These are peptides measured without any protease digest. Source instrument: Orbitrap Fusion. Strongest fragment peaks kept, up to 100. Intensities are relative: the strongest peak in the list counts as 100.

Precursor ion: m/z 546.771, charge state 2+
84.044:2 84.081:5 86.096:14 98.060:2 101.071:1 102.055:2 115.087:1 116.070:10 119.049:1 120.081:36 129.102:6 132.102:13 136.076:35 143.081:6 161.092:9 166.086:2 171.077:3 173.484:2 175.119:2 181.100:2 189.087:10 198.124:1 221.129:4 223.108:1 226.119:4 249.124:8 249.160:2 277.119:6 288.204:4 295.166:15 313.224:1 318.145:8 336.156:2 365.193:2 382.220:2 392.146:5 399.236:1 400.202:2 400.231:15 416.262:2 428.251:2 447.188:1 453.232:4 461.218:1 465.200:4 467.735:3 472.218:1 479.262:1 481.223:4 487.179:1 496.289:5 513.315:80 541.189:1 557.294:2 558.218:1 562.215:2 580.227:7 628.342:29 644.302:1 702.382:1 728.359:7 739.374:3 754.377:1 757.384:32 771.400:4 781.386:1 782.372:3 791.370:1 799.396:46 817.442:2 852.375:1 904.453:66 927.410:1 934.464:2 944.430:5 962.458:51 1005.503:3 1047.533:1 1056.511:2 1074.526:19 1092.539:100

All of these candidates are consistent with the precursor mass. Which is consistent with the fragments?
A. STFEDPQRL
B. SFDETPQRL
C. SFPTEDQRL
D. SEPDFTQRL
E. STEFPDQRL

A

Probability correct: 0.99
Fragment ions:
1092.539,prec
513.315,y4
904.453,y7
120.081,F immonium
757.384,y6
628.342,y5
86.096,L/I immonium
132.102,y1
189.087,b2
161.092,a2
318.145,b3-H2O
249.124,internal-TF
580.227,b5
277.119,internal-FE
392.146,internal-FED
496.289,y4-NH3
465.200,b4
221.129,internal-TF-CO
288.204,y2
226.119,internal-PQ
481.223,b8(2+)
171.077,b2-H2O
739.374,y6-H2O
1005.503,y8
382.220,internal-PQR
416.262,y3
336.156,b3
562.215,b5-H2O
102.055,E immonium
84.044,E-H2O immonium
101.071,Q immonium
447.188,b4-H2O
472.218,b8-H2O(2+)
399.236,y3-NH3
198.124,internal-PQ-CO
Likely also present: KIADENGAYL [z=2] - y2 295.166, b3 313.224, b4 428.251, b5 557.294, b7 728.359, b8 799.396, y8 852.375, b9 962.458